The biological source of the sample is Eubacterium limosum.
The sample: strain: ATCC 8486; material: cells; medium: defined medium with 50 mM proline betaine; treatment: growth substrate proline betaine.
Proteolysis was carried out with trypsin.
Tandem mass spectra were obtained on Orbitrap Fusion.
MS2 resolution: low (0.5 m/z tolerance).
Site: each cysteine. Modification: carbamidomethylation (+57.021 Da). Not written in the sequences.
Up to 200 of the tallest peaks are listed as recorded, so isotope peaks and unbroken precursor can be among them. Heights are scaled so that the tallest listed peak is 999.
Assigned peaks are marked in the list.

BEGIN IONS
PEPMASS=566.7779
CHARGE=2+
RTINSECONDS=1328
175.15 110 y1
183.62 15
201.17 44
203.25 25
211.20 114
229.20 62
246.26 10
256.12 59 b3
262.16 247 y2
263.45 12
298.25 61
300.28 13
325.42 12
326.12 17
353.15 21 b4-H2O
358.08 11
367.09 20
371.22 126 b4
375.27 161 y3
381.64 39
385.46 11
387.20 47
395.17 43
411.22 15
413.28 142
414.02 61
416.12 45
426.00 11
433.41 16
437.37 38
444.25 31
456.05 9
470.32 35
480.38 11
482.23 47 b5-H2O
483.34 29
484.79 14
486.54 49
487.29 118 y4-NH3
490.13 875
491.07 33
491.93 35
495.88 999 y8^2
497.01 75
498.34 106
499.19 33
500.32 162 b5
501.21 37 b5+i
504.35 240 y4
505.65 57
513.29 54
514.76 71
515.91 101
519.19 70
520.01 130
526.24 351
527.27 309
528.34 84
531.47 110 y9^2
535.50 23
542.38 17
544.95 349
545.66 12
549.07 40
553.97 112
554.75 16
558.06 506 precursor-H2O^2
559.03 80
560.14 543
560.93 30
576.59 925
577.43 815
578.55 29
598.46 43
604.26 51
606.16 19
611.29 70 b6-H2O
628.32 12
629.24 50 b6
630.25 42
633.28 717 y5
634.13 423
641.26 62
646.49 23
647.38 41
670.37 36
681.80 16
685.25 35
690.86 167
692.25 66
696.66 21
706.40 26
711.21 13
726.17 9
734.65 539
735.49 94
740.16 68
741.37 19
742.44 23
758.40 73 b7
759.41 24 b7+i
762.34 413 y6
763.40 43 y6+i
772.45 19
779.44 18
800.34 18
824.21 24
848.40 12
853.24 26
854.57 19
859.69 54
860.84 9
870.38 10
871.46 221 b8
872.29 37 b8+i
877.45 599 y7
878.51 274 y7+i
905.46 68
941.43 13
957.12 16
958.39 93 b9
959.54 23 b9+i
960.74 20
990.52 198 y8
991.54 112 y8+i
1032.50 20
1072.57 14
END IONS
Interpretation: AALDEEEISR [99%]
PTMs: none | Error: +0.4 ppm | Backbone bonds with an ion: 9 of 9 | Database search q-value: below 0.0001 | Protein match: Magnesium transporter (B2M23_12570, A0AAC9W3Q9) | Location: 50-59 | Species: Eubacterium limosum | Neutral mass: 1131.541 Da